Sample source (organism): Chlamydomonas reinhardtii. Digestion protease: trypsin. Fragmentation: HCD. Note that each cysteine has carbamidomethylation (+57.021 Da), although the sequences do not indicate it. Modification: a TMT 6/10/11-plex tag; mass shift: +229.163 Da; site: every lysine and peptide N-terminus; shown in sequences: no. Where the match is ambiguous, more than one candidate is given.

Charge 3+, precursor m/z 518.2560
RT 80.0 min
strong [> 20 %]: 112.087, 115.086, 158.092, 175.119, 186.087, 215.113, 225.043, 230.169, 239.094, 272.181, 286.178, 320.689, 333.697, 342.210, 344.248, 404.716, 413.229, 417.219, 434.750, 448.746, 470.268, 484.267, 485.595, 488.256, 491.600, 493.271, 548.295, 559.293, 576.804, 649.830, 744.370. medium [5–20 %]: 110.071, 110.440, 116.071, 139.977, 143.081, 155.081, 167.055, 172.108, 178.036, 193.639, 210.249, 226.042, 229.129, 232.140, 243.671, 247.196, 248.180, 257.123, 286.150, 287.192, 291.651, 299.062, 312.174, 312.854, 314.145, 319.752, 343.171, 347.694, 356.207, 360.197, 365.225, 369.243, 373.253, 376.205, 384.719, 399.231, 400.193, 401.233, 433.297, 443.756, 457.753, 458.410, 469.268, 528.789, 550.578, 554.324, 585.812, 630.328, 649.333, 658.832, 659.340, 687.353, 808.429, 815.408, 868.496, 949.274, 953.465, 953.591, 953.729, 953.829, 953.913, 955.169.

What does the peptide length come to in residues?
It contains 15 residues.

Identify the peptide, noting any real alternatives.
1) RQGS(+79.97)AGGAAAGGAGR: 0.99

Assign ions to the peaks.
417.219 y5, 485.595 precursor-H3PO4^3, 488.256 y6, 320.689 b4-H3PO4^2, 559.293 y7, 484.267 b9-H3PO4^2, 175.119 y1, 158.092 y1-NH3, 448.746 b8-H3PO4^2, 230.169 cleaved tag, 112.087 R-NH3 immonium, 115.086 internal AA-CO, 548.295 b11-H3PO4^2, 576.804 b12-H3PO4^2, 744.370 y10, 215.113 y2-NH3, 413.229 b7-H3PO4^2, 186.087 internal QG, 286.178 b3^2, 815.408 y11, 193.639 b1^2, 630.328 y8, 400.193 y5-NH3, 384.719 b6-H3PO4^2, 687.353 y9, 257.123 internal AGGA, 356.207 b5-H3PO4^2, 143.081 internal AA, 232.140 y2, 360.197 y4, 286.150 y3-NH3, 554.324 b3-NH3, 343.171 y4-NH3

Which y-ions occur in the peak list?
y1, y2, y4, y5, y6, y7, y8, y9, y10 and y11.

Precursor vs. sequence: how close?
Using the theoretical m/z of 518.2563, one obtains an error of -0.5 ppm.

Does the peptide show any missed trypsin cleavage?
The missed-cleavage count is 1, with no cut after R1.

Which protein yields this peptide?
Polycystin cation channel PKD1/PKD2 domain-containing protein (CHLRE_13g569550v5, A0A2K3CZJ6), residues 4354 to 4368.